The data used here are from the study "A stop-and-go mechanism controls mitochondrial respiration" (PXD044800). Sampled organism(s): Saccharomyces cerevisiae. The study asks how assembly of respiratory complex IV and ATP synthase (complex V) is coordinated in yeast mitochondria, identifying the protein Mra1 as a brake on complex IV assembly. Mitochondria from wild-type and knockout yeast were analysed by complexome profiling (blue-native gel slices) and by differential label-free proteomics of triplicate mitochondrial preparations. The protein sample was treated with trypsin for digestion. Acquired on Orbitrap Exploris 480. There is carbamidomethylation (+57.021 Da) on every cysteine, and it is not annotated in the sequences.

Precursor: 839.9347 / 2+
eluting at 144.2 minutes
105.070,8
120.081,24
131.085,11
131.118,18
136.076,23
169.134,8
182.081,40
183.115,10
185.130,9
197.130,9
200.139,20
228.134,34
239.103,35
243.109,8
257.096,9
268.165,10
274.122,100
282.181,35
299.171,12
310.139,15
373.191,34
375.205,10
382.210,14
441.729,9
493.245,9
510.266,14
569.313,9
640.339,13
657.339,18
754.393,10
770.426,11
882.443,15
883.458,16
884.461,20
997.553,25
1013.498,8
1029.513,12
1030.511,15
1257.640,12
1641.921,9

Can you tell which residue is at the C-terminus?
It is tyrosine (Y).

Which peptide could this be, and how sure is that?
LCVPVANQFINLAGY
ID confidence: 99%

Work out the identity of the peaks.
m/z 274.12: b2
m/z 182.08: y1
m/z 239.10: y2
m/z 373.19: b3
m/z 228.13: internal IN
m/z 120.08: imm F
m/z 136.08: imm Y
m/z 200.14: internal IN-CO
m/z 657.34: internal PVANQF
m/z 310.14: y3
m/z 882.44: b8
m/z 510.27: internal PVANQ
m/z 382.21: internal PVAN
m/z 640.34: b6
m/z 299.17: internal NLA
m/z 1029.51: b9
m/z 754.39: b7
m/z 268.17: internal PVA
m/z 375.21: internal FIN
m/z 197.13: internal VP
m/z 569.31: b5
m/z 185.13: internal LA
m/z 243.11: internal NQ
m/z 169.13: internal VP-CO

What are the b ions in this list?
b2, b3, b5, b6, b7, b8 and b9.

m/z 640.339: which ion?
m/z 640.339 is assigned as b6, that is, the first 6 residues (LCVPVA), charge 1+.

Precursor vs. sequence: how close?
A theoretical m/z of 839.9347 puts the error at 0.0 ppm.